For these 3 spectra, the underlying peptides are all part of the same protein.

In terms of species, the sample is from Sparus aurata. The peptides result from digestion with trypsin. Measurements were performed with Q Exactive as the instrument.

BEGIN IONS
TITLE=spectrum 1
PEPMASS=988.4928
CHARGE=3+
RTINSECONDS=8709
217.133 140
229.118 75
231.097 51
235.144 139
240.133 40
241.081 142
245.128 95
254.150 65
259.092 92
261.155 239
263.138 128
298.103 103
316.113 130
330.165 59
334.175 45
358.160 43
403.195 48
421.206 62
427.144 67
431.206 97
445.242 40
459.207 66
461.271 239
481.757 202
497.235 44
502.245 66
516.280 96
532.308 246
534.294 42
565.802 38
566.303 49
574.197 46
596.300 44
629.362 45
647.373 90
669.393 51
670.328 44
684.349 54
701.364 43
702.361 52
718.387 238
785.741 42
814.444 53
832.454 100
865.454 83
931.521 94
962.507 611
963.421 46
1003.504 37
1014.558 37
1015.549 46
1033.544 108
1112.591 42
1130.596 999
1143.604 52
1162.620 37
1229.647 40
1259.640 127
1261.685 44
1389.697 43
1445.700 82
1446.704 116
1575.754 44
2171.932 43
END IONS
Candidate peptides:
#1 YVASLLGGAVTEVEEGEEPAPFWASLGGK 99%
Peak identities:
EV internal: 229.118
TE internal: 231.097
a2: 235.144
EE-H2O internal: 241.081
b2-H2O: 245.128
EE internal: 259.092
y3: 261.155
b2: 263.138
EEG-H2O internal: 298.103
EEG internal: 316.113
VTE internal: 330.165
b3: 334.175
EVE internal: 358.160
b4-H2O: 403.195
b4: 421.206
PFW internal: 431.206
TEVE internal: 459.207
y5: 461.271
y9²⁺: 481.757
APFW internal: 502.245
b5-H2O: 516.280
y6: 532.308
b5: 534.294
y11²⁺: 565.802
y11²⁺ isotope: 566.303
b6-H2O: 629.362
b6: 647.373
y7-NH3: 701.364
PFWASL internal: 702.361
y7: 718.387
b9-H2O: 814.444
b9: 832.454
y8: 865.454
b10: 931.521
y9: 962.507
b11-H2O: 1014.558
y10: 1033.544
y11-H2O: 1112.591
y11: 1130.596
b12-H2O: 1143.604
y12: 1259.640
y14: 1445.700
y14 isotope: 1446.704

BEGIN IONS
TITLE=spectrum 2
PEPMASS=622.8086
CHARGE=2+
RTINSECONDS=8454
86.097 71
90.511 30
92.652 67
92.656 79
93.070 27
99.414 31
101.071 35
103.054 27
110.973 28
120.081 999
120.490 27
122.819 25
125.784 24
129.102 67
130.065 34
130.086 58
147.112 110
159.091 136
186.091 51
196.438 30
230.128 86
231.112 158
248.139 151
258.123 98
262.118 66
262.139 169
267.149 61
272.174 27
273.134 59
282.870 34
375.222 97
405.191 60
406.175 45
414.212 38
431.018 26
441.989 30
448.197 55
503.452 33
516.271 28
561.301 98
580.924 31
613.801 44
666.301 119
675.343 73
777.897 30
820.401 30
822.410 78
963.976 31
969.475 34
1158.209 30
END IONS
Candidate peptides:
#1 QFFFNWLDK 99%
Peak identities:
imm. L/I: 86.097
a1: 101.071
imm. F: 120.081
y1-H2O: 129.102
y1-NH3: 130.086
y1: 147.112
imm. W: 159.091
a2: 248.139
b2-H2O: 258.123
FN internal: 262.118
y2: 262.139
y3: 375.222
b3-H2O: 405.191
b3-NH3: 406.175
NWL internal: 414.212
FNW internal: 448.197
y4: 561.301
precursor-H2O²⁺: 613.801
b5-H2O: 666.301
y5: 675.343
y6: 822.410
y7: 969.475

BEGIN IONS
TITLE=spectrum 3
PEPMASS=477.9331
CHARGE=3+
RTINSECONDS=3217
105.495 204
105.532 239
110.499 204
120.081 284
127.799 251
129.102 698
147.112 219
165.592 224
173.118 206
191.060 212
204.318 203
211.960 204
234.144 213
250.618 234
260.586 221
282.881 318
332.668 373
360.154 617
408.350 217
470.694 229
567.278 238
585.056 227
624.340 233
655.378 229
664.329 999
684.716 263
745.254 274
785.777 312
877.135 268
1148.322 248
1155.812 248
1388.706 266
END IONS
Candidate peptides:
#1 IAKVDQIPFDASK 99%
Peak identities:
imm. F: 120.081
y1-H2O: 129.102
y1: 147.112
y2: 234.144
y6²⁺: 332.668
PFD internal: 360.154
y5: 567.278
y11²⁺: 624.340
b6: 655.378
y6: 664.329

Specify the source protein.
Scinderin like a (scinla, A0A671V506).

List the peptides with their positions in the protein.
QFFFNWLDK (334-342), IAKVDQIPFDASK (357-369), YVASLLGGAVTEVEEGEEPAPFWASLGGK (563-591).

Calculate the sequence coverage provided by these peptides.
Residues covered: 51; residues in the protein: 794; coverage: 6%.